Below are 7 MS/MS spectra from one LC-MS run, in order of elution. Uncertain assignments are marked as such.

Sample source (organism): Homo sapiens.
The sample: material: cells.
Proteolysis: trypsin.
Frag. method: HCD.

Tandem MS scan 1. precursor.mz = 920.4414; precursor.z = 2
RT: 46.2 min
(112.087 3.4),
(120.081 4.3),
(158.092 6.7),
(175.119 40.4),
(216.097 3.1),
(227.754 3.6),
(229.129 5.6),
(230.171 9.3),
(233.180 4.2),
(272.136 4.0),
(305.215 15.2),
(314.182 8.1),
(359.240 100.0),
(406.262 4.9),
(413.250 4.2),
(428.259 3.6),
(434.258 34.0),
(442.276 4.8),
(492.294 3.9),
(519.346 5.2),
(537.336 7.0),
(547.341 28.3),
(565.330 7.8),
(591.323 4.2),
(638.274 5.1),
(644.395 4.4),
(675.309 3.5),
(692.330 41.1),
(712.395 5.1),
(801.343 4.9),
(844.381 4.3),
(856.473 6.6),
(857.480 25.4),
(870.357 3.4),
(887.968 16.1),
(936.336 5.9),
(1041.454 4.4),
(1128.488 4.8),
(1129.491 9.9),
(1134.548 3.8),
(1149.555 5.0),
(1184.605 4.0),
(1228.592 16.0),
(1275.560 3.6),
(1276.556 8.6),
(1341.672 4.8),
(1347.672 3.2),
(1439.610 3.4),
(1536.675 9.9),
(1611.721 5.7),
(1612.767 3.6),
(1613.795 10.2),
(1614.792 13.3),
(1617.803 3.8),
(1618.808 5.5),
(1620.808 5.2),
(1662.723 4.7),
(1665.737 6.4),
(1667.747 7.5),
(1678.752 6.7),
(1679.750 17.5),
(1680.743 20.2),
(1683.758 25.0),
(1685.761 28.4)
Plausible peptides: {"[TMTpro]-PYFSSFDSGASTNR": 0.70, "something unlisted": 0.30}
Ion assignments: 175.119 is y1 +R; 692.330 is y7; 1041.454 is y10 +SFD; 1128.488 is y11 +S; 1275.560 is y12 +F; 638.274 is y12^2; 565.330 is b2 +[TMTpro]-PY; 712.395 is b3 +F; 158.092 is y1-NH3; 272.136 is y2-NH3; 675.309 is y7-NH3; 537.336 is a2; 216.097 is int SGA; 112.087 is immonium R-NH3; 120.081 is immonium F; 305.215 is whole tag

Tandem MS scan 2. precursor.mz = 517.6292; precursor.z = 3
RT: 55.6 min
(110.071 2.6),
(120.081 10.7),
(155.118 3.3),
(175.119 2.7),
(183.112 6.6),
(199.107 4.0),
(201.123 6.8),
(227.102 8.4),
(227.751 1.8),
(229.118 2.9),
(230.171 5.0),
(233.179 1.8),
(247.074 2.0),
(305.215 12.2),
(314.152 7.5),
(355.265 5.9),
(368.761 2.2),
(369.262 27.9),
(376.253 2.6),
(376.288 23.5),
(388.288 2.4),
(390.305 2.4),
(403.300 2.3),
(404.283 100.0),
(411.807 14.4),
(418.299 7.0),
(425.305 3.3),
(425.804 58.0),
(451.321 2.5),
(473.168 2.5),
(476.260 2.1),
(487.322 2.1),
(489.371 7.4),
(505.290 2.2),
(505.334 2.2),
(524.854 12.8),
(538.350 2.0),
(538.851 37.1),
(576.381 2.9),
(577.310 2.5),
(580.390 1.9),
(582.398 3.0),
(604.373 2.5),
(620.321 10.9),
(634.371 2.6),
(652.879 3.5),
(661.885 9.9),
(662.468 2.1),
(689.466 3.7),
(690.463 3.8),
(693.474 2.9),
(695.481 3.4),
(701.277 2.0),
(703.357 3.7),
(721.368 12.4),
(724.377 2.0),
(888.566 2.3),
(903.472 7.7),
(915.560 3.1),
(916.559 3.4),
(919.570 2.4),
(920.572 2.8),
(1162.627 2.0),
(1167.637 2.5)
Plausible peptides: {"[TMTpro]-K[TMTpro]LPEMDID[Dehydrated]": 0.70, "[TMTpro]-K[TMTpro]LPEMD[Dehydrated]ID": 0.20}
These differ only in where the modification sits.
Ion assignments for the first candidate: 229.118 is y2 +ID[Dehydrated]; 701.277 is y6; 369.262 is b1^2 +[TMTpro]-K[TMTpro]; 425.804 is b2^2 +L; 538.851 is b4^2 +PE; 604.373 is b5^2 +M; 661.885 is b6^2 +D; 652.879 is b6-H2O^2; 473.168 is int PEMD; 305.215 is whole tag

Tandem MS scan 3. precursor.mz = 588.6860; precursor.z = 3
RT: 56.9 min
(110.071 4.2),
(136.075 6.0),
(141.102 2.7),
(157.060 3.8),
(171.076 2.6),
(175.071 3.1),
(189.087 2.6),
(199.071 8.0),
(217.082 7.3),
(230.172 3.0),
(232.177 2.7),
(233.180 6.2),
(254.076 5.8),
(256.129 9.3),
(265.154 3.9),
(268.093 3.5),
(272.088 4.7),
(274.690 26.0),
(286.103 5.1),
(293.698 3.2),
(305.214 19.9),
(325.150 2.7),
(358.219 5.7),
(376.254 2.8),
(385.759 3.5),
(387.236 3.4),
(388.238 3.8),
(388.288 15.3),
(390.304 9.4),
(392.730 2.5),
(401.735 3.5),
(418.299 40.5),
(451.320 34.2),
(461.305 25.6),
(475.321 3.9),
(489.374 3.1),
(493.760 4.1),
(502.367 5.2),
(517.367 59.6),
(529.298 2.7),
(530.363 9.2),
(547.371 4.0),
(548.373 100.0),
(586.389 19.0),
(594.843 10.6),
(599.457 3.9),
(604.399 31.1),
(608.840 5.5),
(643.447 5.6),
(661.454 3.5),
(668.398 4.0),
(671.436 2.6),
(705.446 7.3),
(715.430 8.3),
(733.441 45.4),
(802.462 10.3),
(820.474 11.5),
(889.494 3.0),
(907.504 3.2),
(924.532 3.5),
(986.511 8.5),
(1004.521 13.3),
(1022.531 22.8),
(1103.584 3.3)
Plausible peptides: no confident match

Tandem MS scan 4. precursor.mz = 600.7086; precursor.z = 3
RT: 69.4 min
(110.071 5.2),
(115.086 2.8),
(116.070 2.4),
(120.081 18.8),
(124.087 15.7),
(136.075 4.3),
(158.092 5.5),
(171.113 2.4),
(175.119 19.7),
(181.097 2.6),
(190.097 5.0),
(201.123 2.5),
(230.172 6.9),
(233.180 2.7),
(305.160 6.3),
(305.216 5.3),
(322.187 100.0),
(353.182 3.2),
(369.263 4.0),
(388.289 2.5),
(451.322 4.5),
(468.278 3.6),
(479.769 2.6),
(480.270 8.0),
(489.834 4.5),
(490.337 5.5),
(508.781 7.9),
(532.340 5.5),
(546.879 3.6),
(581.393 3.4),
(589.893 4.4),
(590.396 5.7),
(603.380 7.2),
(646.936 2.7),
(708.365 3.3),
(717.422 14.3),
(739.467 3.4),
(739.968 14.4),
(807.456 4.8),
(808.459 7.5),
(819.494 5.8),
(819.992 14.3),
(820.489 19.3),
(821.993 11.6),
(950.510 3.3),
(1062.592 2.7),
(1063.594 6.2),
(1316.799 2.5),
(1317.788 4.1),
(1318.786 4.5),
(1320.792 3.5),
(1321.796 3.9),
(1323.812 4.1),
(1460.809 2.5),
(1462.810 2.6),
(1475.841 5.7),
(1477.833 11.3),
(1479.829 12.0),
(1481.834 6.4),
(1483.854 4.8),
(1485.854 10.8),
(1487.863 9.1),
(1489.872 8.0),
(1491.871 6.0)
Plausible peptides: {"[TMTpro]-K[TMTpro]LQLSLADFR with an M+1 precursor": 0.99}
Formula: C70[13C]14H141N17[15N]4O21
Cleavages seen: 6 of 9
Residues the ladder does not order: L2-Q3, L6-D8
Ion assignments: 175.119 is y1 +R; 322.187 is y2 +F; 708.365 is y6; 1062.592 is y9 +LQL; 369.263 is b1^2 +[TMTpro]-K[TMTpro]; 489.834 is b3^2 +LQ; 589.893 is b5^2 +LS; 739.467 is b8^2 +LAD; 158.092 is y1-NH3; 305.160 is y2-NH3; 120.081 is immonium F; 305.216 is whole tag; 490.337 is b3^2+i; 590.396 is b5^2+i; 739.968 is b8^2+i; 1063.594 is y9+i

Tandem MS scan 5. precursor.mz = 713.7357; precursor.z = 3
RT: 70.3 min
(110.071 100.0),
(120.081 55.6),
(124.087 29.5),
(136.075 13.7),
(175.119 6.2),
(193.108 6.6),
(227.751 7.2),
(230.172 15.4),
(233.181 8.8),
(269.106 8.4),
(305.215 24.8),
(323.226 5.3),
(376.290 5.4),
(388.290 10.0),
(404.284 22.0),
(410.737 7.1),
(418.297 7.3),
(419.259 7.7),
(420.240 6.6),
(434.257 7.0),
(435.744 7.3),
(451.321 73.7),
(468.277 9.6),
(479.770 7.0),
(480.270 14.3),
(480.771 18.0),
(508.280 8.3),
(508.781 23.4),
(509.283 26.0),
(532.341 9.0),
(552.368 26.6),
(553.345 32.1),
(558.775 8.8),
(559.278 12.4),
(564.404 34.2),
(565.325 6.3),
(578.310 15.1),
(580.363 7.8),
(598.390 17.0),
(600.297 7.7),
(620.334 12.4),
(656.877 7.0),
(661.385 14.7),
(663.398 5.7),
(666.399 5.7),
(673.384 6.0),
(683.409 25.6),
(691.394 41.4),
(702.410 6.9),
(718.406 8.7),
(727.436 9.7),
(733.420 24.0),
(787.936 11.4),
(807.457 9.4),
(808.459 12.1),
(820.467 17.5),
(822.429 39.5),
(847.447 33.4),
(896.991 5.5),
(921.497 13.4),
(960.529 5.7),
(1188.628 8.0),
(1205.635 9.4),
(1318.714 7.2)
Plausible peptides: {"[TMTpro]-NIEGELSSAIHMTK[TMTpro] with an M+1 precursor": 0.99}
Formula: C80[13C]14H158N20[15N]4O29S
Cleavages seen: 11 of 13
Residues the ladder does not order: S7-A9
Ion assignments: 451.321 is y1 +K[TMTpro]; 552.368 is y2 +T; 683.409 is y3 +M; 820.467 is y4 +H; 410.737 is y4^2; 419.259 is b1 +[TMTpro]-N; 532.341 is b2 +I; 661.385 is b3 +E; 718.406 is b4 +G; 847.447 is b5 +E; 960.529 is b6 +L; 1205.635 is b9 +SSA; 1318.714 is b10 +I; 110.071 is immonium H; 305.215 is whole tag

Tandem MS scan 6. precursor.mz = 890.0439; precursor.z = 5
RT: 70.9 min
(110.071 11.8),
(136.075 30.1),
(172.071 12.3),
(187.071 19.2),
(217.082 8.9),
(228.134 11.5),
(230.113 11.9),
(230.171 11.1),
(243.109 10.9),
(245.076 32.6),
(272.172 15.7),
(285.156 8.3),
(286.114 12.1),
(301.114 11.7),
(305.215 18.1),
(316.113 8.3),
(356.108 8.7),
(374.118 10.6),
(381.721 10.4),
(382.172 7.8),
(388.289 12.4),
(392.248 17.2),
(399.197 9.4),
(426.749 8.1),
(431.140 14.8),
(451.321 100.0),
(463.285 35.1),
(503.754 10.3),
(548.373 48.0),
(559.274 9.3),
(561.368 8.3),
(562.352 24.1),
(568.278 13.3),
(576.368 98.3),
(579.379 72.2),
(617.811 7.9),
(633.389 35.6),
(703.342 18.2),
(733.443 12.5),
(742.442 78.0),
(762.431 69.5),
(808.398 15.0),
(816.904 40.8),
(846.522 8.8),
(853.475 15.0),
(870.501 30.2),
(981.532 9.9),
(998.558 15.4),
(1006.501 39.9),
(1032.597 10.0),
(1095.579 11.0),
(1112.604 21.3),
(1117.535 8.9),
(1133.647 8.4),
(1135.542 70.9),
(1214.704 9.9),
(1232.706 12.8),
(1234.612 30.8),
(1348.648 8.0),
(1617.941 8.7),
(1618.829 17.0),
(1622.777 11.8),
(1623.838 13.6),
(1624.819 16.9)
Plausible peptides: {"[TMTpro]-SAIGEEDEVNGNLLETDVDGQVGTTQENLNQQYQK[TMTpro] with an M+2 precursor": 0.75, "[TMTpro]-SAIGEEDEVNGNLLETDVDGQVGTTQEN[Deamidated]LNQQYQK[TMTpro] with an M+1 precursor": 0.10, "something unlisted": 0.15}
The extra dalton could be deamidation or an isotope peak.
Ion assignments for the first candidate: 451.321 is y1 +K[TMTpro]; 579.379 is y2 +Q; 742.442 is y3 +Y; 870.501 is y4 +Q; 998.558 is y5 +Q; 1112.604 is y6 +N; 392.248 is b1 +[TMTpro]-S; 463.285 is b2 +A; 576.368 is b3 +I; 633.389 is b4 +G; 762.431 is b5 +E; 1006.501 is b7 +ED; 1135.542 is b8 +E; 1234.612 is b9 +V; 1348.648 is b10 +N; 561.368 is y2-H2O; 562.352 is y2-NH3; 853.475 is y4-NH3; 981.532 is y5-NH3; 1095.579 is y6-NH3; 1117.535 is b8-H2O; 548.373 is a3; 172.071 is int NG; 187.071 is int GE; 217.082 is int TD; 228.134 is int NL; 230.113 is int TQ; 243.109 is int NQ; 245.076 is int ED; 285.156 is int GNL; 286.114 is int NGN; 301.114 is int DGQ; 316.113 is int GEE; 356.108 is int EED-H2O; 374.118 is int EED; 399.197 is int NGNL; 431.140 is int GEED; 136.075 is immonium Y; 305.215 is whole tag

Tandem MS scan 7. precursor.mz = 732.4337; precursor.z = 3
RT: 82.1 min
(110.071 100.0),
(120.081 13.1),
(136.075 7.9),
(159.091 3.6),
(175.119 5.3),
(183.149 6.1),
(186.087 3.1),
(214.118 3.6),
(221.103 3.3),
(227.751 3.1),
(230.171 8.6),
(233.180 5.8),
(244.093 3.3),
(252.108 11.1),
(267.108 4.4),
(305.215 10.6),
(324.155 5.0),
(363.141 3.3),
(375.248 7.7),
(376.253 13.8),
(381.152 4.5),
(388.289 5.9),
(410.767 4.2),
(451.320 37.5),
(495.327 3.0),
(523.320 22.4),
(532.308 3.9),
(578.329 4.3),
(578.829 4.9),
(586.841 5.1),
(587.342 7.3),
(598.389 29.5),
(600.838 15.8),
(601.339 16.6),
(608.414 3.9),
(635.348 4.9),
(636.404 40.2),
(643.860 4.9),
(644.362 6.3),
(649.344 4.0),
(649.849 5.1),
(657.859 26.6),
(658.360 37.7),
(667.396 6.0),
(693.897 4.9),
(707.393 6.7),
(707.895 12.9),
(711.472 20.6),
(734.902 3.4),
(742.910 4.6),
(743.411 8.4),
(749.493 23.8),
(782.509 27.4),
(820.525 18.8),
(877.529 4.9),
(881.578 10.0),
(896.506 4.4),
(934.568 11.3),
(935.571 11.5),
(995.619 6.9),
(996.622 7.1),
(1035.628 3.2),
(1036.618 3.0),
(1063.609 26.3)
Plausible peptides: {"[TMTpro]-AFILANEHNVALFK[TMTpro]": 0.99}
Formula: C91[13C]14H165N21[15N]4O25
Cleavages seen: 13 of 13
Residues the ladder does not order: none
Ion assignments: 451.320 is y1 +K[TMTpro]; 598.389 is y2 +F; 711.472 is y3 +L; 782.509 is y4 +A; 881.578 is y5 +V; 995.619 is y6 +N; 376.253 is b1 +[TMTpro]-A; 523.320 is b2 +F; 636.404 is b3 +I; 749.493 is b4 +L; 820.525 is b5 +A; 934.568 is b6 +N; 1063.609 is b7 +E; 600.838 is b8^2 +H; 657.859 is b9^2 +N; 707.393 is b10^2 +V; 742.910 is b11^2 +A; 649.344 is b9-NH3^2; 495.327 is a2; 608.414 is a3; 186.087 is int AN; 214.118 is int NV; 244.093 is int NE; 252.108 is int HN; 267.108 is int EH; 363.141 is int NEH-H2O; 381.152 is int NEH; 110.071 is immonium H; 120.081 is immonium F; 305.215 is whole tag; 601.339 is b8^2+i; 649.849 is b9-NH3^2+i; 658.360 is b9^2+i; 935.571 is b6+i; 996.622 is y6+i